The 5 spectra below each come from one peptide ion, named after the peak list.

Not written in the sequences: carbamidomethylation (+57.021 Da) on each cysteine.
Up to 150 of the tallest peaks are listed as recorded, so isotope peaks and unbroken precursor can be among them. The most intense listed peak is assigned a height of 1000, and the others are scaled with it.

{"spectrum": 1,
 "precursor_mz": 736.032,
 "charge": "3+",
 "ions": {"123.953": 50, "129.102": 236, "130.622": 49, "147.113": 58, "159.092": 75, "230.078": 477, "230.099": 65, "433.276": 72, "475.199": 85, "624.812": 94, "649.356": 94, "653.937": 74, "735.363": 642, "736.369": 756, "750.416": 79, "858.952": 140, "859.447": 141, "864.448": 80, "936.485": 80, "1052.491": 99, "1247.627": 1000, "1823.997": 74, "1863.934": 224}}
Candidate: DNIM(+15.99)VNQKPVDWTSETGKK (probable)
Mods: oxidation on M4 | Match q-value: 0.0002 | Order taken from the database: D1-N2, V5-K8, P9-D11, W12-T13, S14-E15, T16-K18
Annotation:
147.113 y1
433.276 y4
649.356 y6
936.485 y8
1247.627 y11
858.952 y15++
1863.934 y16
230.078 b2
129.102 y1-H2O
159.092 Imm-W
859.447 y15++ iso1

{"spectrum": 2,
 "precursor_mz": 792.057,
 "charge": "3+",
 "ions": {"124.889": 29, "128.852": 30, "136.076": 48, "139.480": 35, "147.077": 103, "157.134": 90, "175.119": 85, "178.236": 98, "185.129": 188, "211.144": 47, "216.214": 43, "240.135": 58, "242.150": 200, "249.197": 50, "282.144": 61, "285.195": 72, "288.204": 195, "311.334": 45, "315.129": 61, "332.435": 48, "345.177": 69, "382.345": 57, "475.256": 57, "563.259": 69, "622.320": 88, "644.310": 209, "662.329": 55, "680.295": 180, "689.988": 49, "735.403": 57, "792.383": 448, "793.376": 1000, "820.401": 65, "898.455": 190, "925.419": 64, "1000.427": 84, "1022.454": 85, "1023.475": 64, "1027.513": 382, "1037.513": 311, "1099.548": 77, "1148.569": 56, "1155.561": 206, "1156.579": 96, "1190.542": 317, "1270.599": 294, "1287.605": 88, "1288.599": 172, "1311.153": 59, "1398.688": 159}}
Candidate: GSLSPLTLSGSSPPASDSAVCDLR (probable)
Mods: only the fixed ones | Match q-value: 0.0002 | Order taken from the database: G1-S4, P5-S12, P14-A15, S16-D17, S18-A19, C21-D22
Annotation:
175.119 y1
288.204 y2
563.259 y4
662.329 y5
820.401 y7
1022.454 y9
1190.542 y11
1287.605 y12
644.310 y12++
345.177 b4
240.135 b3-H2O
282.144 SPP internal

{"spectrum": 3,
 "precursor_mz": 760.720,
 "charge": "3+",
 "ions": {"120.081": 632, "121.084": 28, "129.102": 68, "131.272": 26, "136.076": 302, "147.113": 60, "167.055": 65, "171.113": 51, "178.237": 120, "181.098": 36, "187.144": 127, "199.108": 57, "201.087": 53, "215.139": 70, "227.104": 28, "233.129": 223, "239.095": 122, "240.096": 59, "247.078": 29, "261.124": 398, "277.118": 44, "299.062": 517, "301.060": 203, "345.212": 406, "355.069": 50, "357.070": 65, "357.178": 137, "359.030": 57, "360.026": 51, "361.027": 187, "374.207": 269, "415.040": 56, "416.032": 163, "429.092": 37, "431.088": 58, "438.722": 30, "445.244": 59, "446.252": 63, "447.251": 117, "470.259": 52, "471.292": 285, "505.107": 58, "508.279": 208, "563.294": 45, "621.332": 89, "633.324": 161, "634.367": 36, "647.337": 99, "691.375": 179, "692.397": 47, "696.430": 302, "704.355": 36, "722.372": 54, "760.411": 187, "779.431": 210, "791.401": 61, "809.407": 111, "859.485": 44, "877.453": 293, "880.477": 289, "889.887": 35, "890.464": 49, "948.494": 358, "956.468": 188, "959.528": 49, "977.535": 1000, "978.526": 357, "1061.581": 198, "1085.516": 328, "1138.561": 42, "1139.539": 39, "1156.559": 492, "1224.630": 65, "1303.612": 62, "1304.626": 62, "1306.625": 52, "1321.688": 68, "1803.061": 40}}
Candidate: KYTDLTSFEAFPTSAIYPTK (confident)
Mods: none | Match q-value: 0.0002 | Order taken from the database: K1-L5, A15-I16, P18-T19
Annotation:
147.113 y1
345.212 y3
508.279 y4
692.397 y6
779.431 y7
880.477 y8
977.535 y9
621.332 b5
722.372 b6
809.407 b7
956.468 b8
1085.516 b9
1156.559 b10
1303.612 b11
129.102 y1-H2O
959.528 y9-H2O
704.355 b6-H2O
791.401 b7-H2O
1138.561 b10-H2O
1139.539 b10-NH3
171.113 PT-CO internal
181.098 PT-H2O internal
187.144 LT-CO internal
199.108 PT internal
201.087 EA internal
215.139 LT internal
233.129 YP-CO internal
261.124 YP internal
277.118 FE internal
357.178 PTSA internal
374.207 IYP internal
445.244 AIYP internal
470.259 PTSAI internal
633.324 PTSAIY internal
120.081 Imm-F
136.076 Imm-Y
121.084 Imm-F iso1
1304.626 b11 iso1

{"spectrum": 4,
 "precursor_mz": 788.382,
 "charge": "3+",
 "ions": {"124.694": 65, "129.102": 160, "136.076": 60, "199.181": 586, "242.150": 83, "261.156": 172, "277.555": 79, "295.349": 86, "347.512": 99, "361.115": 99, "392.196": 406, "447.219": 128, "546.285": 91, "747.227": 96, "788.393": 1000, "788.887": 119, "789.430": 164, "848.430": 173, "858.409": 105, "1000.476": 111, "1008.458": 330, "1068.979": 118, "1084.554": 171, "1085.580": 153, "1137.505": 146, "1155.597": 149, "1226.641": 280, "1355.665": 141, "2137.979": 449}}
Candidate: LLDTNRLEEAAECSQQLMNK (probable)
Mods: only the fixed ones | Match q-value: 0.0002 | Order taken from the database: D3-E9, S14-L17, N19-K20
Annotation:
261.156 y2
392.196 y3
848.430 y7
1008.458 y8
1137.505 y9
1068.979 y18++
1084.554 b9
1155.597 b10
1226.641 b11
1355.665 b12
129.102 y1-H2O
199.181 a2
242.150 QL internal
361.115 AEC internal

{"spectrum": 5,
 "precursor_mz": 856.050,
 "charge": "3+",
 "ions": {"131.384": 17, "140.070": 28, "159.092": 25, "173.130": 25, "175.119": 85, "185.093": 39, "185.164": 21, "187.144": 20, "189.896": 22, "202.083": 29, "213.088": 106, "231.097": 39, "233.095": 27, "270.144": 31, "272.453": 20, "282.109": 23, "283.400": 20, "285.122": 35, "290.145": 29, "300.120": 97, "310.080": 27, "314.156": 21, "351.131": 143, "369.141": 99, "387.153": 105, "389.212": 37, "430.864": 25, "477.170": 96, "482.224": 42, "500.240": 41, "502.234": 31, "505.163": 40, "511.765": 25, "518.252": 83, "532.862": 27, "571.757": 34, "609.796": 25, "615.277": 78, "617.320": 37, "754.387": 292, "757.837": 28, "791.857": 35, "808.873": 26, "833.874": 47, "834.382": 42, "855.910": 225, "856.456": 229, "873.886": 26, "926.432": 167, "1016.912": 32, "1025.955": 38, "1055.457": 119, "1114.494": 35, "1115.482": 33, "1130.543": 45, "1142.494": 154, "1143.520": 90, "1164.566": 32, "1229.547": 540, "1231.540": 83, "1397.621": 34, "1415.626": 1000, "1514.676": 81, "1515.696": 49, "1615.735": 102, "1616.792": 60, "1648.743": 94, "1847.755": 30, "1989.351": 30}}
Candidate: ETSSLNSTMTVWSSEGDHVEVDR (confident)
Mods: none | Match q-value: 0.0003 | Order taken from the database: E1-T2, S3-L5, N6-T8, G16-D17, V19-E20
Annotation:
175.119 y1
290.145 y2
389.212 y3
617.320 y5
754.387 y6
926.432 y8
1055.457 y9
1142.494 y10
571.757 y10++
1229.547 y11
615.277 y11++
1415.626 y12
1514.676 y13
757.837 y13++
1615.735 y14
873.886 y15++
231.097 b2
518.252 b5
1397.621 y12-H2O
213.088 b2-H2O
300.120 b3-H2O
387.153 b4-H2O
500.240 b5-H2O
202.083 NS internal
233.095 TM internal
159.092 Imm-W

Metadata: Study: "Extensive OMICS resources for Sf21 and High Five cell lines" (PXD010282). Species listed for the study: Spodoptera frugiperda and Trichoplusia ni. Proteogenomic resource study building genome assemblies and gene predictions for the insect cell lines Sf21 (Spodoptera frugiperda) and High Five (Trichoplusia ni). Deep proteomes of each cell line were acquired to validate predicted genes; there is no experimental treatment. Protease for the digest: trypsin. The software merged each recognised isotope cluster into one peak at charge 1.